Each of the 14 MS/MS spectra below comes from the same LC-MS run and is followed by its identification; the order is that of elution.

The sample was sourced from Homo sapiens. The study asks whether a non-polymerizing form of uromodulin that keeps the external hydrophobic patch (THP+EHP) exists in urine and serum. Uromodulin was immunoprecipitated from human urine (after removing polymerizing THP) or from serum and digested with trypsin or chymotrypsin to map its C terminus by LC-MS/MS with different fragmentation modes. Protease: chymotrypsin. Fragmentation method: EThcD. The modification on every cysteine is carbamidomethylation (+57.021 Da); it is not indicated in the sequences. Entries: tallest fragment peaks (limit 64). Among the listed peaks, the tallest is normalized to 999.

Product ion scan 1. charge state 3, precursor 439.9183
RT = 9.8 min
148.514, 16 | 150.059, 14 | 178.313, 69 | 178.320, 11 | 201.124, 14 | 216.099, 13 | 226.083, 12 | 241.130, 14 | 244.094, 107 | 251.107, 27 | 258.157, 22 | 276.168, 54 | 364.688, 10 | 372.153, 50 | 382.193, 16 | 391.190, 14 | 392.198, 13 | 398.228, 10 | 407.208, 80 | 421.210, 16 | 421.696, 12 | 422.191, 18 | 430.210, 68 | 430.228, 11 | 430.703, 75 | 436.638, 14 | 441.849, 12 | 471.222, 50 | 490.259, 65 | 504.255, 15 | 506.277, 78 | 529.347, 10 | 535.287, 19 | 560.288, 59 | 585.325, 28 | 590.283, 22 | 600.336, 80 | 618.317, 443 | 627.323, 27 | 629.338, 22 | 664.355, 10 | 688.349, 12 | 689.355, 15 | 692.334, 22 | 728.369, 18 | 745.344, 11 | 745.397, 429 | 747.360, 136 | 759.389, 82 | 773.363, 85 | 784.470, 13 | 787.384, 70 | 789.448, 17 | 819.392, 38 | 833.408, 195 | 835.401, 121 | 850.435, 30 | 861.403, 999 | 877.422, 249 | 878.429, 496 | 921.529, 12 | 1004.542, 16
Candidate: SRHHGPTITAKL 90%
Elemental formula: C57H96N20O16; Error: +1.3 ppm; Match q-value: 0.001; Taxon: Homo sapiens
Identified fragments:
mz,ion
535.29,c4
1004.54,c9
689.36,c6
784.47,z8
921.53,z9
688.35,c6-H
398.23,c3
529.35,z5

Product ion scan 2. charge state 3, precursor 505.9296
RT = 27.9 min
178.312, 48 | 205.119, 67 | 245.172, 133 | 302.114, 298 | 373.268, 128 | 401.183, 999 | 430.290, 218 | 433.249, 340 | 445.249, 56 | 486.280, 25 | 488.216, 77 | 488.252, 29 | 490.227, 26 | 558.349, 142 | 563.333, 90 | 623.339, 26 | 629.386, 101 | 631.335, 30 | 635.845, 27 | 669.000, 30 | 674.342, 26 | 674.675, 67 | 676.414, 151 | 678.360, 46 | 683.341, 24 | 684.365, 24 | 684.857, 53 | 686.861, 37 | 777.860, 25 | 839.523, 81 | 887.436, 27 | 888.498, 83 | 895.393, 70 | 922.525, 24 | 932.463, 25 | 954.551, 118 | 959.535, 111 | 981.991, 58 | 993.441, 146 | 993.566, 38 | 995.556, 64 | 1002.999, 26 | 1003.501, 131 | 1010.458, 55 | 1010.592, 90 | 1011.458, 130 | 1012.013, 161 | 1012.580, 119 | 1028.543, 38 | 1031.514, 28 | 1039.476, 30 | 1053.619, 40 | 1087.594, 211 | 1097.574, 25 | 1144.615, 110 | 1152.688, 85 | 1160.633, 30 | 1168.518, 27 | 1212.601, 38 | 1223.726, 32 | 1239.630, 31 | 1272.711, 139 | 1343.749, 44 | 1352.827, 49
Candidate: SQPRHISVAMDKF 90%
Elemental formula: C66H106N20O19S; Error: +0.4 ppm; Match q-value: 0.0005; Taxon: Homo sapiens
Identified fragments:
mz,ion
993.57,c9
1239.63,c11
1031.51,z9
623.34,c5
486.28,c4
922.53,c8
684.37,c12^2

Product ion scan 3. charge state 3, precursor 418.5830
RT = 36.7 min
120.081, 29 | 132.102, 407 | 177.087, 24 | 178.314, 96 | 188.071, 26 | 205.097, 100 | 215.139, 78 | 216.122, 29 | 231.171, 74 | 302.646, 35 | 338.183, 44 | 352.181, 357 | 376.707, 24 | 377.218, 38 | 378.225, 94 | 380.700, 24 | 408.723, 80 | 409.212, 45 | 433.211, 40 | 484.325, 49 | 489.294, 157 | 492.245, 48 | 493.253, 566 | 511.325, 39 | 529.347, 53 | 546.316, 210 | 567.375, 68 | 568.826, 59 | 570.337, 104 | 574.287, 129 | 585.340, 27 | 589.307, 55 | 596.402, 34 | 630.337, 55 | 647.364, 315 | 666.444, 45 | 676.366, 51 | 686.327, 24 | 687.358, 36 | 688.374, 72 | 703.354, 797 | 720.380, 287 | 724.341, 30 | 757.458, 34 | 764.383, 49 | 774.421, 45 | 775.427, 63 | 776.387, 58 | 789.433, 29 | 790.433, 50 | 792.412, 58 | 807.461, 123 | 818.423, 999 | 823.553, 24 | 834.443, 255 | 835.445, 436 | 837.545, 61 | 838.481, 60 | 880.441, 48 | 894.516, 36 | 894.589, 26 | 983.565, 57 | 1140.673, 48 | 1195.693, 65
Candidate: ESAGARVVPVRL 90%
Elemental formula: C54H96N18O16; Error: +1.6 ppm; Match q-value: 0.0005; Taxon: Homo sapiens
Identified fragments:
mz,ion
132.10,y1
570.34,c11^2
688.37,c7
567.38,z5
983.57,c10
589.31,c6
484.33,y4
666.44,z6
511.33,z10^2
894.59,z8+H
823.55,z7+H
376.71,b8-H2O^2

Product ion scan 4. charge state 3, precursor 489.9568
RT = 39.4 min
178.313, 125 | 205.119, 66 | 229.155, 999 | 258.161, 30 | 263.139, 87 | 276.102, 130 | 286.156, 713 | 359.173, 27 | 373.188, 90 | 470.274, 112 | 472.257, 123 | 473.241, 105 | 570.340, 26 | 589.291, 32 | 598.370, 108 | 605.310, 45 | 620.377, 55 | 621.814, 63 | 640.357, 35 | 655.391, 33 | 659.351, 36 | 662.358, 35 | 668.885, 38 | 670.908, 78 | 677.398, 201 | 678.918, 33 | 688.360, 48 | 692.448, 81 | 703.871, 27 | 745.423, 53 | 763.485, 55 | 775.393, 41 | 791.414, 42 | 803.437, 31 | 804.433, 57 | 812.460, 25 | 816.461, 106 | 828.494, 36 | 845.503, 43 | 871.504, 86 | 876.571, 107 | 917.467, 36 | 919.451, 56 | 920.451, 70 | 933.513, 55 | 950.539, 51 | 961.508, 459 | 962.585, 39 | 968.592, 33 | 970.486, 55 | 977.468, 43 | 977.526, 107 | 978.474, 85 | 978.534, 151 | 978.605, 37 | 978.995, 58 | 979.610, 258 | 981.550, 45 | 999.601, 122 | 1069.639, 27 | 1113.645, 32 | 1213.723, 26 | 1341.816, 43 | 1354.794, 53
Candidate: [Gln->pyro-Glu]-QKVNKKLETAVNL 90%
Elemental formula: C65H114N18O20; Error: +2.0 ppm; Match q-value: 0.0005; Taxon: Homo sapiens
Identified fragments:
mz,ion
677.40,c12^2
999.60,z9
470.27,c4
598.37,c5
871.50,z8
670.91,z12^2
620.38,c11^2
1341.82,z12+H
668.89,b12^2
968.59,c8
678.92,y12^2
1113.65,z10
1069.64,c9
1213.72,z11+H

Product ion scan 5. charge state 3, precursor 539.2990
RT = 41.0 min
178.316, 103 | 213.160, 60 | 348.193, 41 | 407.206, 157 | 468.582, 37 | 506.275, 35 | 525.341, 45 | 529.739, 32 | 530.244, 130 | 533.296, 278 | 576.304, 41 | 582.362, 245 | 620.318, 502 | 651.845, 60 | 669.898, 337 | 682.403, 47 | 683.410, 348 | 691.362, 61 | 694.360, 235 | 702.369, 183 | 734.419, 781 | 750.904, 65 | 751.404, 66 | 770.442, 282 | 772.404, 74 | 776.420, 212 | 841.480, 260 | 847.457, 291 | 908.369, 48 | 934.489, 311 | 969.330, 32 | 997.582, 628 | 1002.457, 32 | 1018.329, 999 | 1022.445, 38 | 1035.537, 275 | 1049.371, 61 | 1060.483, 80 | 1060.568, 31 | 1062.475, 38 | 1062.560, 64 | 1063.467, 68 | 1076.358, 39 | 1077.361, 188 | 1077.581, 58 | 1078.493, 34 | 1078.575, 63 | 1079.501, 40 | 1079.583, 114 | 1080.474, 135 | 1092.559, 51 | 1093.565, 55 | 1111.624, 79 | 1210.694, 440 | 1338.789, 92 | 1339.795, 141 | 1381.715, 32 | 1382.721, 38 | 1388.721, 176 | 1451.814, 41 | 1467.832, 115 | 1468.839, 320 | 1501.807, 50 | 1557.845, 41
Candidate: VLTPPGTSARNVKEF 99%
Elemental formula: C72H118N20O22; Error: +1.4 ppm; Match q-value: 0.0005; Taxon: Homo sapiens
Identified fragments:
mz,ion
734.42,c14^2
997.58,c10
620.32,z5
1210.69,c12
683.41,c7
669.90,c13^2
934.49,z8
847.46,z7
770.44,c8
533.30,precursor-H2O^3
1035.54,z9
841.48,c9
582.36,c6
694.36,z13^2
776.42,z6
702.37,y13^2
1388.72,z13+H
407.21,z3
1339.80,c13 M+1
1467.83,c14
1338.79,c13
1111.62,c11
751.40,z14^2 M+1
750.90,z14^2
651.85,y12^2
213.16,b2
1077.58,b11-NH3
1093.57,z10+H
1092.56,z10
1501.81,z14+H
682.40,c7-H
525.34,c5
468.58,y13^3
506.28,z4

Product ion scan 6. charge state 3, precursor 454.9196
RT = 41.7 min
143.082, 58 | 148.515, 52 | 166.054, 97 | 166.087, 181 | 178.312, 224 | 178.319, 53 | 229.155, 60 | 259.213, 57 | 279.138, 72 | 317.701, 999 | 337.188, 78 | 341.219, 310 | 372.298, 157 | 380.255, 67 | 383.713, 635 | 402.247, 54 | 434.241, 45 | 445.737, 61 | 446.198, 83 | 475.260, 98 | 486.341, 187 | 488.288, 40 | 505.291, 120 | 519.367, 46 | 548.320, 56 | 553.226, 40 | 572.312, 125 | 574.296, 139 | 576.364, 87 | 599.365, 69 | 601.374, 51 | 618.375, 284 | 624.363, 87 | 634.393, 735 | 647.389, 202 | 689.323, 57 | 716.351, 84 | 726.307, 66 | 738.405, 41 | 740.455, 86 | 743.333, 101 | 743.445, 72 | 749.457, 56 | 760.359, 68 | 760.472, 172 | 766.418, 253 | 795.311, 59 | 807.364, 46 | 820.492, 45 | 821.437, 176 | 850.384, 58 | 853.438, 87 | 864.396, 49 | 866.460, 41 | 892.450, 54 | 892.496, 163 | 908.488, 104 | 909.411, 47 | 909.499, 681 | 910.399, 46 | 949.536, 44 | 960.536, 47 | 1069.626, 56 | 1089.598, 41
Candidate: KLFLETAEKHF 90%
Elemental formula: C65H99N15O17; Error: +1.9 ppm; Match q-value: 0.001; Taxon: Homo sapiens
Identified fragments:
mz,ion
166.09,y1
716.35,z6
259.21,c2
749.46,c6
519.37,c4
820.49,c7
949.54,c8

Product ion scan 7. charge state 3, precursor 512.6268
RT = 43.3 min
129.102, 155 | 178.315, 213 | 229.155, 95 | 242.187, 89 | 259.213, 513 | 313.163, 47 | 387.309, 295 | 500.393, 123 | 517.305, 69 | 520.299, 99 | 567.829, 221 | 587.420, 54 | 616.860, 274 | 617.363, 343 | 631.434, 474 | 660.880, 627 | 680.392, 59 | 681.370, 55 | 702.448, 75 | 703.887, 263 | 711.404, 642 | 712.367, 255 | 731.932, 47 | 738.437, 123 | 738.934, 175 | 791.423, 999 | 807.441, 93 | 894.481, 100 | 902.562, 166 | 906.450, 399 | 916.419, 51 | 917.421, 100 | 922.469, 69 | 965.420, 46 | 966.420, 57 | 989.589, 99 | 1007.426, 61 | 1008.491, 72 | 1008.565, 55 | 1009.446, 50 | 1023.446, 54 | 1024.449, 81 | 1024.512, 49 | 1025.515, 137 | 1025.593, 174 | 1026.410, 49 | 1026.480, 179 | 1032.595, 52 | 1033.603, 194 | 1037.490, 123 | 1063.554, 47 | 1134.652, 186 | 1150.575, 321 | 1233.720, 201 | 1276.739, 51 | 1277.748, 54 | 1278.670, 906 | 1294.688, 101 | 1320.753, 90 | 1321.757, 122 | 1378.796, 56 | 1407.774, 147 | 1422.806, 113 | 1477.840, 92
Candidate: LKKIMDRMTVSTL 99%
Elemental formula: C66H122N18O19S2; Error: +0.7 ppm; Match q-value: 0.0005; Taxon: Homo sapiens
Identified fragments:
mz,ion
791.42,z7
1278.67,z11
711.40,c12^2
660.88,c11^2
259.21,c2
631.43,c5
906.45,z8
617.36,c10^2
1150.58,z10
387.31,c3
703.89,z12^2
567.83,c9^2
1233.72,c10
1033.60,c8
1134.65,c9
902.56,c7
1407.77,z12+H
500.39,c4
1037.49,z9
1321.76,c11 M+1
1294.69,y11
520.30,y5
807.44,y7
1320.75,c11
242.19,b2
517.31,c8^2
922.47,y8
1032.60,c8-H

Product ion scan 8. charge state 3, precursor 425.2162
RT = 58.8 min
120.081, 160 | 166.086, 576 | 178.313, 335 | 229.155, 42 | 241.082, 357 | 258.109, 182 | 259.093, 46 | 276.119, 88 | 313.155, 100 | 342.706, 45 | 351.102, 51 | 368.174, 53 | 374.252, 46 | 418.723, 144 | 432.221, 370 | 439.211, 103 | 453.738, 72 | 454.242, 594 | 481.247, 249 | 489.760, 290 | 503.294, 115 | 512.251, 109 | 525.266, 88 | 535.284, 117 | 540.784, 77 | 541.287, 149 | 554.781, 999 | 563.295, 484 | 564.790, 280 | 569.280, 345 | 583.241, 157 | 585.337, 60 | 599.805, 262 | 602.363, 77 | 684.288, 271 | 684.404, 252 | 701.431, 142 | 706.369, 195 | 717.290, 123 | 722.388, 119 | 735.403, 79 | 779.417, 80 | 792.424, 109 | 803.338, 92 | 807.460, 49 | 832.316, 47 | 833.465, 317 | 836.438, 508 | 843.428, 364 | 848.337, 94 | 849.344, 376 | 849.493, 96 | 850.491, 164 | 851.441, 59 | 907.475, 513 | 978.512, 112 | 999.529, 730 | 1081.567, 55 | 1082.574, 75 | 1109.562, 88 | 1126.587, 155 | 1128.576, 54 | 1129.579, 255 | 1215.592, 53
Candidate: EERHIPGAAFF 99%
Elemental formula: C59H84N16O16; Error: +1.3 ppm; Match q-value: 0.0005; Taxon: Homo sapiens
Identified fragments:
mz,ion
554.78,b10^2
999.53,z9
454.24,c8^2
166.09,y1
907.48,c8
836.44,c7
563.30,c10^2
432.22,c3
843.43,z8
241.08,b2-H2O
569.28,c4
489.76,c9^2
564.79,z10^2
1129.58,z10+H
481.25,b9^2
706.37,z7
120.08,Imm-F
1126.59,y10-H2O
418.72,c7^2
722.39,y7
978.51,c9
512.25,y5
439.21,z4
313.16,y2
276.12,c2
779.42,c6
1128.58,z10
368.17,z3
259.09,b2

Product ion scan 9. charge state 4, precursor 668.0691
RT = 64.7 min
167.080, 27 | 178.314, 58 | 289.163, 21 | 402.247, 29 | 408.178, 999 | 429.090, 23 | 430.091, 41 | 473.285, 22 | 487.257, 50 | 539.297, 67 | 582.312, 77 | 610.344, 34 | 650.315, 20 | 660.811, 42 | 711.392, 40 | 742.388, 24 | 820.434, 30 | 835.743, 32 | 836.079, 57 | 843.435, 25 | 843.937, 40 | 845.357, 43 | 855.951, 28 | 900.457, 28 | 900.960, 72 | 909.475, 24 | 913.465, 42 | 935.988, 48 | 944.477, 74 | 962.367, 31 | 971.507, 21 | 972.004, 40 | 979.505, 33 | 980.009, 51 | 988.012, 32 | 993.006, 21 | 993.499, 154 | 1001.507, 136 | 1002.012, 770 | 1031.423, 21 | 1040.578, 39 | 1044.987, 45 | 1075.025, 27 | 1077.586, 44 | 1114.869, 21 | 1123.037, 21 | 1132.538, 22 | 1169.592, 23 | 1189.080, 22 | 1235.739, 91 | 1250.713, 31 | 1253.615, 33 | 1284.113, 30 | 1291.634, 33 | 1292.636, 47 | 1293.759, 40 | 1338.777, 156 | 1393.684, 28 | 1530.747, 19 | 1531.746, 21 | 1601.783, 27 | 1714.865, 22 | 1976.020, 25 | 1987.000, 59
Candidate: SHPSRMPVYPKWVGADHADDIQY 90%
Elemental formula: C120H173N33O35S; Error: -0.7 ppm; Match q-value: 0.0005; Taxon: Homo sapiens
Identified fragments:
mz,ion
582.31,c5
836.08,c22^3 M+1
1044.99,z18^2
845.36,z7
913.47,c16^2
835.74,c22^3
820.43,c14^2
855.95,c15^2
1075.03,c19^2
742.39,c12^2
909.48,c8
1169.59,c10
1132.54,c20^2
1189.08,c21^2
1123.04,z19^2
1031.42,z9

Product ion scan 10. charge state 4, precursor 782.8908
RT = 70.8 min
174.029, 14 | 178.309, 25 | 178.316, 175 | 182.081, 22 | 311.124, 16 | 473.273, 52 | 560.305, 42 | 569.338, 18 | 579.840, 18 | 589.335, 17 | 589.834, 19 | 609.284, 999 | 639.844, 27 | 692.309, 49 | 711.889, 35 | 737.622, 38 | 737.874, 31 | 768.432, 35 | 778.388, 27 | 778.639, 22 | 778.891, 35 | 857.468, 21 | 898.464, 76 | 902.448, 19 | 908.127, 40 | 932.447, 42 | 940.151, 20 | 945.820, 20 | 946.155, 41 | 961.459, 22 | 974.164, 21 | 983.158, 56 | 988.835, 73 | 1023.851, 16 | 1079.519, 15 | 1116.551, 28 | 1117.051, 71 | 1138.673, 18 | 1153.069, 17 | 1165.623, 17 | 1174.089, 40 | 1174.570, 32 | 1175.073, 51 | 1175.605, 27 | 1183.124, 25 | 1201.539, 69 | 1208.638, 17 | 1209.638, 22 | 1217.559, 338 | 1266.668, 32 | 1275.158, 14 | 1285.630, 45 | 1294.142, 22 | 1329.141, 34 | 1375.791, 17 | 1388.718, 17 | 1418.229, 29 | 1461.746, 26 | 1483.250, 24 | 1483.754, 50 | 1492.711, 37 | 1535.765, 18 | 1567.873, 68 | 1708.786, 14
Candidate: KTPESSPPGTPIGRIKASDADVGENAEIEY 90%
Elemental formula: C134H214N36O50; Error: +1.0 ppm; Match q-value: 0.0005; Taxon: Homo sapiens
Identified fragments:
mz,ion
898.46,c9
988.84,c29^3
1117.05,z21^2 M+1
983.16,b29^3
473.27,c4
1285.63,z25^2
560.31,c5
932.45,z17^2
946.16,c28^3 M+1
908.13,c27^3
1492.71,z29^2
768.43,c15^2
778.89,precursor-NH3^4 M+1
711.89,c14^2
1329.14,z26^2
1266.67,c13
1418.23,c28^2
1116.55,z21^2
778.39,precursor-H2O^4
1175.61,b12-NH3
182.08,y1
778.64,precursor-NH3^4
1209.64,c12
940.15,b28^3
945.82,c28^3
902.45,b27^3
1153.07,y22^2
1388.72,b14-NH3
1208.64,c12-H
311.12,y2
1708.79,z16+H

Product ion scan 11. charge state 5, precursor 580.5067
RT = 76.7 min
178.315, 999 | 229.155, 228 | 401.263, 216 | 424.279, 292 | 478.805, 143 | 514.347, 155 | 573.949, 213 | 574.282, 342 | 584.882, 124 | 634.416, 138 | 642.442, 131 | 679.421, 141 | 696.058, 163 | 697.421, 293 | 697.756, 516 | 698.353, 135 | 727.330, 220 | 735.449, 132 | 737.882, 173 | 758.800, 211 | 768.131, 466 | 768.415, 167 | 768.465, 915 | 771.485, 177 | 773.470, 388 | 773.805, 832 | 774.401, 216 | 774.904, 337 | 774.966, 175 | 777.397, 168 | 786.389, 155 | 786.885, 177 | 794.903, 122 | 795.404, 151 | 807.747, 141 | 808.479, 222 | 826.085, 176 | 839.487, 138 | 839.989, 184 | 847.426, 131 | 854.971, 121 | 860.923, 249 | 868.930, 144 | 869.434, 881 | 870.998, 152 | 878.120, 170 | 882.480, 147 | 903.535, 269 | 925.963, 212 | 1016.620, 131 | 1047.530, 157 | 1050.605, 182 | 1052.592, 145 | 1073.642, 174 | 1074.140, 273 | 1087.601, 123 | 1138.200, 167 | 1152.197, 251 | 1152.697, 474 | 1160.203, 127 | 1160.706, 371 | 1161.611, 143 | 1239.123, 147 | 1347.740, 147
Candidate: HIRAIAEELAPERGFLPPASEKHGSW 90%
Elemental formula: C131H200N38O37; Error: +1.2 ppm; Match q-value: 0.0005
Identified fragments:
mz,ion
424.28,c3
808.48,c7
727.33,z6
1050.61,c9
826.09,z23^3
878.12,z24^3
696.06,c19^3
1347.74,c12
807.75,y22^3
1087.60,b10-NH3

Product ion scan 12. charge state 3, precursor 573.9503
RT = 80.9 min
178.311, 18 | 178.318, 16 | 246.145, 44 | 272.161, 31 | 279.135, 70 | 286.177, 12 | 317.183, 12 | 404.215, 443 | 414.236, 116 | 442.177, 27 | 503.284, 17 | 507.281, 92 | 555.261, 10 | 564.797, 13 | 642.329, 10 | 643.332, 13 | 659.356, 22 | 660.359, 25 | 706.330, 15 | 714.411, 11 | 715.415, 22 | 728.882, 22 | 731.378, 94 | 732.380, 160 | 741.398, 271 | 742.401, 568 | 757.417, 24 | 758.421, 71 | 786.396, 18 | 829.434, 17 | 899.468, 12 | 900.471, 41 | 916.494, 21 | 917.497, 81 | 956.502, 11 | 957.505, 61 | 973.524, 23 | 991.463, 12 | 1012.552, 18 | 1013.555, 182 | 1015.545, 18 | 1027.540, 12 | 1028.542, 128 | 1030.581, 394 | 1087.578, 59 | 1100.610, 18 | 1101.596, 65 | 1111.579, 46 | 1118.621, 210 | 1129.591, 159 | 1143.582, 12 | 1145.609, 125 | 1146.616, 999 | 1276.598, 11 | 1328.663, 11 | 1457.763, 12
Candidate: LWQGVEVGEAGQGKDF 90%
Elemental formula: C77H114N20O25; Error: +1.6 ppm; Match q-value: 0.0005; Taxon: Homo sapiens
Identified fragments:
mz,ion
728.88,c14^2
786.40,c15^2
706.33,z7
1143.58,c11
991.46,z10
1328.66,c13
1276.60,z13

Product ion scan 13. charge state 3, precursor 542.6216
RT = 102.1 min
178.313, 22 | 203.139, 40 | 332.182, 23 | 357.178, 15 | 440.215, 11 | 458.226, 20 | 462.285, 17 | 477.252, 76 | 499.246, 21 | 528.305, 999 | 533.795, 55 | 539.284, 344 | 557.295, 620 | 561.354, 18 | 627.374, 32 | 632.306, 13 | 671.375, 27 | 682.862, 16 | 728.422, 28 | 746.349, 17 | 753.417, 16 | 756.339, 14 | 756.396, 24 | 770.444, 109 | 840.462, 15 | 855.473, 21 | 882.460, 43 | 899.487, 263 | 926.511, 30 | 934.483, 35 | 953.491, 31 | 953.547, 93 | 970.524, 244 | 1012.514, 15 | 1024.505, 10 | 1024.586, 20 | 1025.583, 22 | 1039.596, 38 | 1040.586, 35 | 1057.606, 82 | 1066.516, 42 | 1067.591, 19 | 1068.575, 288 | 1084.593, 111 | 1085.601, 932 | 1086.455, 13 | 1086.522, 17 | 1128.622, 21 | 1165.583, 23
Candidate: HCALGPEVANVAKFL 90%
Elemental formula: C73H116N20O20S; Error: +2.1 ppm; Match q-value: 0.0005; Taxon: Homo sapiens
Identified fragments:
mz,ion
1066.52,c10
756.40,c14^2
1165.58,c11
1128.62,z11
499.25,c4
561.35,z5
462.29,z4
682.86,c13^2
Probable second peptide in the scan: DLQTVPVEAL, 2+, precursor 542.80. Ions: y2 203.14, y3 332.18, b3 357.18, b4 458.23, y5 528.31, b5 557.30, y6 627.37, y7 728.42, b7 753.42, b8 882.46, b9 953.49

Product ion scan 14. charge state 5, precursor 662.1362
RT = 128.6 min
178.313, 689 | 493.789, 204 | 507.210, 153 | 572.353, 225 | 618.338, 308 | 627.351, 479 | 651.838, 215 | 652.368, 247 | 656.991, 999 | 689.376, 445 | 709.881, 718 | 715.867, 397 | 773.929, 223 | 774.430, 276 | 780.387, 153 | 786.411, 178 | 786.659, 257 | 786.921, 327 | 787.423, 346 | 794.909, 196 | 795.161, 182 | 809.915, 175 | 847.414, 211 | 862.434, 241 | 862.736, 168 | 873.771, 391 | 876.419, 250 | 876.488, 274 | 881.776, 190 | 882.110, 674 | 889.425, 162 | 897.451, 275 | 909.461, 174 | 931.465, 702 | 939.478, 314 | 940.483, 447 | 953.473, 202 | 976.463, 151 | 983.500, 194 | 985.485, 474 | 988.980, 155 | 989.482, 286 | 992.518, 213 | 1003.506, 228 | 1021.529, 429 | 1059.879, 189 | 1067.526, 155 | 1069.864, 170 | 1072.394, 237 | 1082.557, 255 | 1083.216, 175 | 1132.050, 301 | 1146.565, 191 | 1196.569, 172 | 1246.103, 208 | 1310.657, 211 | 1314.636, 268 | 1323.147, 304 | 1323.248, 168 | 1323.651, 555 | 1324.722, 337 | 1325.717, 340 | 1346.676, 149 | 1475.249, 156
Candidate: DNLEKETEGLRQEMSKDLEEVKAKVQPY 99%
Elemental formula: C141H232N38O51S; Error: -0.1 ppm; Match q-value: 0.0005; Taxon: Homo sapiens
Identified fragments:
mz,ion
709.88,y12^2
940.48,z24^3
689.38,z6
715.87,c12^2
873.77,c22^3
939.48,z16^2
618.34,z5
1132.05,c19^2
774.43,y13^2 M+1
897.45,c23^3
652.37,y11^2
1003.51,z17^2
773.93,y13^2
651.84,c11^2
847.41,c7
1246.10,c21^2
953.47,c16^2
983.50,z25^3
1146.57,c10
1196.57,c20^2
889.43,c15^2
1067.53,c18^2
780.39,c13^2
976.46,c8